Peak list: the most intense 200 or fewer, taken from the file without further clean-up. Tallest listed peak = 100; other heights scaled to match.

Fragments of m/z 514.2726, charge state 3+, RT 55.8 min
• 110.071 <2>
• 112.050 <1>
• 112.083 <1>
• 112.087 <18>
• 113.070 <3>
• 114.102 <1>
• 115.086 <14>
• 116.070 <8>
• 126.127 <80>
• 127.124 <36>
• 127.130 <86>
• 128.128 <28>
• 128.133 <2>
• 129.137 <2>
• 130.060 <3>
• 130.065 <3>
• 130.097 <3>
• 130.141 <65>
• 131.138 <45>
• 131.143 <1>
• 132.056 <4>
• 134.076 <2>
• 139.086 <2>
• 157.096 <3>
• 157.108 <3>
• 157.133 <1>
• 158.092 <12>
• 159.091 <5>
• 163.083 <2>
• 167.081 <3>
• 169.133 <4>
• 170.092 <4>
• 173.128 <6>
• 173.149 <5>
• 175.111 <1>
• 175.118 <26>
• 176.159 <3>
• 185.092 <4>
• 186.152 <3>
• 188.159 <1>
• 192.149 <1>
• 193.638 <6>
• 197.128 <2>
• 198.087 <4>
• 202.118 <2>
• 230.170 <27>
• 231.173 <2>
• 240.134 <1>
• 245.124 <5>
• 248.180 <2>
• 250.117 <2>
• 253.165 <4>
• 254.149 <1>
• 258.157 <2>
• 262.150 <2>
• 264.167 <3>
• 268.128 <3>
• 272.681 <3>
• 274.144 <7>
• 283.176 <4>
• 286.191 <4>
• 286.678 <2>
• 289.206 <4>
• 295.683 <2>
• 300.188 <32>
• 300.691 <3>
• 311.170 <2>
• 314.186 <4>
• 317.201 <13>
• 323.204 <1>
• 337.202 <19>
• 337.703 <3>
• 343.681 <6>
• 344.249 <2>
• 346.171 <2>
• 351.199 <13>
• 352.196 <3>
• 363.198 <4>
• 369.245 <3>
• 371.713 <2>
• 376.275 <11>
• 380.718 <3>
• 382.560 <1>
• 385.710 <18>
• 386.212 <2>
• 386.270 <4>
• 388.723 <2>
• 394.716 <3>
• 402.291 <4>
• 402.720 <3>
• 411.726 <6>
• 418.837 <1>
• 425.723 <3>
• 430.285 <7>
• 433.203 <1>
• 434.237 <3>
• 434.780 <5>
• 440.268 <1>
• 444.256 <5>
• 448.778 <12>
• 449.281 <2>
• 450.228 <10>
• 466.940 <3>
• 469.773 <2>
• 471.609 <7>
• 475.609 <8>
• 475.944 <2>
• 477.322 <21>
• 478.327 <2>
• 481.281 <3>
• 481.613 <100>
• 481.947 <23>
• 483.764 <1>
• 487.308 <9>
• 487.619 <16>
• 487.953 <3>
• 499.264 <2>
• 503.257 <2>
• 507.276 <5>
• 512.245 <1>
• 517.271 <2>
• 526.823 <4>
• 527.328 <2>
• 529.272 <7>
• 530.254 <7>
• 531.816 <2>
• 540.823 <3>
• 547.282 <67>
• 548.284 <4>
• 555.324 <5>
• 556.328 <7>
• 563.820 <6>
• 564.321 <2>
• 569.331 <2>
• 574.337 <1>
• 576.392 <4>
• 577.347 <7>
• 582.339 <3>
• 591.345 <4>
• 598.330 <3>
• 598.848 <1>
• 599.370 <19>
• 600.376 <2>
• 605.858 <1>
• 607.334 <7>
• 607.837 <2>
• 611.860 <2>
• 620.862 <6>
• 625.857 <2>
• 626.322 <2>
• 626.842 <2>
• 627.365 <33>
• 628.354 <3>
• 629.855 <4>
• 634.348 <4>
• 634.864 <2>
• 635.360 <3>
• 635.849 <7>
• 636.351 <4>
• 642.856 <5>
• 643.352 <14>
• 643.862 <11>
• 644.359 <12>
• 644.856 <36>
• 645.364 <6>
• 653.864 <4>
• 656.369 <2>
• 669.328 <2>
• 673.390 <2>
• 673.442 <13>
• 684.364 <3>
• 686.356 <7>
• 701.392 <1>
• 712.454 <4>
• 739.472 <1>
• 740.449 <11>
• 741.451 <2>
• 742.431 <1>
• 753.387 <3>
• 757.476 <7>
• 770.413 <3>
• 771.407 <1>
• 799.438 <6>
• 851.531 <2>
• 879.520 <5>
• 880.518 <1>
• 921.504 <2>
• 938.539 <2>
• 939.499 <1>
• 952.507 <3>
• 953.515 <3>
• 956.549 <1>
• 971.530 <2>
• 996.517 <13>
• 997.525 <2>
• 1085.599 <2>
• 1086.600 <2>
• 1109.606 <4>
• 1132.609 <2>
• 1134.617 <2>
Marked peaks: 112.087 imm R-NH3, 126.127 reporter ion, 127.124 reporter ion, 127.130 reporter ion, 128.128 reporter ion, 128.133 reporter ion, 129.137 reporter ion, 130.141 reporter ion, 131.138 reporter ion, 131.143 reporter ion, 157.096 internal PS-CO, 157.108 y1-H2O, 158.092 y1-NH3, 167.081 internal PS-H2O, 175.118 y1, 185.092 internal PS, 230.170 tag ion, 231.173 tag ion M+1, 245.124 y2-NH3, 262.150 y2, 274.144 y5++, 289.206 a1, 317.201 b1, 343.681 y6-NH3++, 346.171 y3-NH3, 352.196 y6++, 363.198 y3, 402.291 a2, 430.285 b2, 433.203 y4-NH3, 444.256 y8++, 448.778 b7-H3PO4++, 449.281 b7-H3PO4++ M+1, 450.228 y4, 481.613 parent-H3PO4+++, 481.947 parent-H3PO4+++ M+1, 487.308 b3, 507.276 y10-H3PO4++, 529.272 y5-H2O, 530.254 y5-NH3, 540.823 b9-H3PO4++, 547.282 y5, 548.284 y5 M+1, 556.328 b4-H3PO4, 563.820 y11-H3PO4++, 564.321 y11-H3PO4++ M+1, 591.345 b10-H3PO4++, 627.365 b5-H3PO4, 634.864 b11-H3PO4++, 635.360 b11-H3PO4++ M+1, 686.356 y6-NH3, 740.449 b6-H3PO4, 741.451 b6-H3PO4 M+1, 799.438 y7-NH3
Assignment: [TMT6plex]-SLGS[Phospho]ALRPSTSR
How sure: 99%
Alternatives: none
Modifications: a TMT 6/10/11-plex tag on the N-terminus and phosphorylation on S4
Precursor error: -0.9 ppm
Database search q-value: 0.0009
Source protein: Vimentin (VIM, P08670)
Position in protein: 39-50
Protein's organism: Homo sapiens
Measured neutral mass: 1539.796 Da

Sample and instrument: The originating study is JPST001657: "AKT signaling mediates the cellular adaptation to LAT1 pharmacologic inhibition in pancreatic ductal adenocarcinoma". The sample under study is from Homo sapiens. For digestion, trypsin was used. MS/MS acquired on Q Exactive.